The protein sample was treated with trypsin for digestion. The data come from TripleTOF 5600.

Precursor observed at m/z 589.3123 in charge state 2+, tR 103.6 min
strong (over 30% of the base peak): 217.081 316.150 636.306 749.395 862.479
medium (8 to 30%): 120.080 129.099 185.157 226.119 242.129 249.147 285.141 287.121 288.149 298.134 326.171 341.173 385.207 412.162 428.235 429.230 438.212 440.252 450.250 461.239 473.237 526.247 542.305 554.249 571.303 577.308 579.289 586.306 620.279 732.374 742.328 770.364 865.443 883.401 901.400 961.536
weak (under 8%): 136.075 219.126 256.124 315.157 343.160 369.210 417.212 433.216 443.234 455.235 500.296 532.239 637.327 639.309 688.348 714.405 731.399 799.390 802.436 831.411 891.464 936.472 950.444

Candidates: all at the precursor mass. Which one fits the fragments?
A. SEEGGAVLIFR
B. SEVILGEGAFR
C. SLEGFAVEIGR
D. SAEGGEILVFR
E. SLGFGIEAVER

B; SEVILGEGAFR.

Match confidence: very strong
Peak assignments:
636.306: y6
749.395: y7
862.479: y8
316.150: b3
217.081: b2
429.230: b4
961.536: y9
450.250: y4
120.080: imm F
732.374: y7-NH3
579.289: y5
298.134: b3-H2O
433.216: y4-NH3